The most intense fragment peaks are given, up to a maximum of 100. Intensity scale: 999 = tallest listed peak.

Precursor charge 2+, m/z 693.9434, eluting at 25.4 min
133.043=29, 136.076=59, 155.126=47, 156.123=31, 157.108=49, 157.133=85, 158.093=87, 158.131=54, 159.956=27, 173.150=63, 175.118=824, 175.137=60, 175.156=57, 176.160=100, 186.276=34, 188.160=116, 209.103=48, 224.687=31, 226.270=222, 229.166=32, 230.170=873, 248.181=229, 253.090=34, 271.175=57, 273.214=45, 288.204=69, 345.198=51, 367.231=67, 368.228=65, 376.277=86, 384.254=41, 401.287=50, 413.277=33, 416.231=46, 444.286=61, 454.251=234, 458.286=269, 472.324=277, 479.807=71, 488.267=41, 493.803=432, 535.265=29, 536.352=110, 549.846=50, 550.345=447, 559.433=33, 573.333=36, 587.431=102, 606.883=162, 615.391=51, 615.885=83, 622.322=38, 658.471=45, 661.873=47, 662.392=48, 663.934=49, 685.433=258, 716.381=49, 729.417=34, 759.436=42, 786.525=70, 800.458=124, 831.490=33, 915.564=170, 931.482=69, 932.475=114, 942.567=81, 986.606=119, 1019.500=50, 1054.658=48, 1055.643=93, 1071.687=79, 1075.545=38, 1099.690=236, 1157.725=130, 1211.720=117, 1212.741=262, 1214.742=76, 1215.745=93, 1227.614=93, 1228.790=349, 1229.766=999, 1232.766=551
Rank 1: [TMT6plex]-K[TMT6plex]AQEALIR (almost certain, 99%)
Modifications: a TMT 6/10/11-plex tag on the N-terminus and a TMT 6/10/11-plex tag on K1 | Calculated monoisotopic mass: 1385.8760 Da | Share of listed intensity explained: 45% | Bond coverage: 7 of 7 | From protein: Unhealthy ribosome biogenesis protein 2 homolog (URB2, Q14146) | Position in protein: 447-454 | Species: Homo sapiens | Precursor neutral mass: 1385.872 Da
Annotation: y1-H2O (157.11); y1-NH3 (158.09); y1 (175.12); intact tag (230.17); y2-NH3 (271.18); y2 (288.20); y3-NH3 (384.25); y3 (401.29); b4^2+ (458.29); y4 (472.32); b5^2+ (493.80); b6^2+ (550.35); a1 (559.43); b1 (587.43); b7^2+ (606.88); b2 (658.47); precursor-NH3^2+ (685.43); y6 (729.42); b3 (786.53); y7 (800.46); b4 (915.56); b5 (986.61); a6 (1071.69); b6 (1099.69)

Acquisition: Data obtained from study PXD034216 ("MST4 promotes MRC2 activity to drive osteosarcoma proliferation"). organism=Homo sapiens. Sample details: strain: SaOS-2; material: osteosarcoma cells; tmt mix: MST4 overexpression and empty vector control, three replicates each. The proteins were cleaved with trypsin. Setup: Orbitrap Fusion, HCD.